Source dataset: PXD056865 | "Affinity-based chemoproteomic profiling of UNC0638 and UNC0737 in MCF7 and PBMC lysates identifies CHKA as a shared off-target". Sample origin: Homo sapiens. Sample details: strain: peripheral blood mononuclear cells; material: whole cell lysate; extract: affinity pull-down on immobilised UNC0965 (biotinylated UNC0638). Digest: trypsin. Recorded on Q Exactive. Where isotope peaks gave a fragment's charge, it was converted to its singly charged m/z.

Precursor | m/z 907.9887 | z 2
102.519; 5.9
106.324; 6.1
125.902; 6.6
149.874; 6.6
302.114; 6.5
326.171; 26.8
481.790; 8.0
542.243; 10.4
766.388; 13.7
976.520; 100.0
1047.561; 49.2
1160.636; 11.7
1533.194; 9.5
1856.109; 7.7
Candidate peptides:
  DTPVELLAPLPPYFSR: strong, 90%
Modified residues: none | Elemental formula: C86H131N19O24 | Precursor error: +0.8 ppm | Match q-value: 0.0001 | From protein: Mitochondrial mRNA pseudouridine synthase RPUSD3 (RPUSD3, Q6P087) | Location: 326-341 | Protein's organism: Homo sapiens | Observed mass: 1813.963 Da
Fragment annotation:
102.519; 5.9 "unknown"
106.324; 6.1 "unknown"
125.902; 6.6 "unknown"
149.874; 6.6 "unknown"
302.114; 6.5 "unknown"
326.171; 26.8 "internal PVE"
481.790; 8.0 "unknown"
542.243; 10.4 "b5"
766.388; 13.7 "y6"
976.520; 100.0 "y8"
1047.561; 49.2 "y9"
1160.636; 11.7 "y10"
1533.194; 9.5 "unknown"
1856.109; 7.7 "unknown"